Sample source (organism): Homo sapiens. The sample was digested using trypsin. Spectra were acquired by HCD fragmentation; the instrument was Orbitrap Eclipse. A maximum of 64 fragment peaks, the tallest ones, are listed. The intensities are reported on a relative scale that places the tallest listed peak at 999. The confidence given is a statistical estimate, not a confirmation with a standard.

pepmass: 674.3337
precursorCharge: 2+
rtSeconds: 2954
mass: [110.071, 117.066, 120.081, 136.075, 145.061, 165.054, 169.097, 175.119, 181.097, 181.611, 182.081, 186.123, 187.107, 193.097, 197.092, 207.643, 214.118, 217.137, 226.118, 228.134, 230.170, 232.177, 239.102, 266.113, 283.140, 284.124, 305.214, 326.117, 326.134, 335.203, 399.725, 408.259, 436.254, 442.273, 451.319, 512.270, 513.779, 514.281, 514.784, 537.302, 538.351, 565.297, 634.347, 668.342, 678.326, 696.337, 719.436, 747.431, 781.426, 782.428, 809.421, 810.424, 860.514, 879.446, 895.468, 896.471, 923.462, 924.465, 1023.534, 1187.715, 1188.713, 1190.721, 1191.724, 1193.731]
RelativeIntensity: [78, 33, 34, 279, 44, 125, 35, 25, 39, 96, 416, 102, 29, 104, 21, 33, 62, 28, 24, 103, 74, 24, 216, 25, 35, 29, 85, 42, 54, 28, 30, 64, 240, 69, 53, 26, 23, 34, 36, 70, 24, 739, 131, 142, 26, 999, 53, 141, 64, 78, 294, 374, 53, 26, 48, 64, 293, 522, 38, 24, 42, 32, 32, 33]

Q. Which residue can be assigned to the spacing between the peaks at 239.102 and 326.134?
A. The separation is 87.032, consistent with serine (S) at residue mass 87.032.

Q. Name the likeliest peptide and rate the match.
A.
- [TMTpro]-MEMINVSGY (confidence 0.99)

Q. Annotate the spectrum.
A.
y1	182.081
y2	239.102
y3	326.134
b1	436.254
b2	565.297
b3	696.337
b4	809.421
b5	923.462
b3-H2O	678.326
a1	408.259
a2	537.302
a3	668.342
a4	781.426
a5	895.468
int. SG-CO	117.066
int. SG	145.061
int. VS-H2O	169.097
int. NV-CO	186.123
int. VS	187.107
int. NV	214.118
int. IN	228.134
imm(Y)	136.075
intact tag	305.214

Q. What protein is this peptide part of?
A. Lon protease homolog, mitochondrial (LONP1, P36776), residues 653 to 661.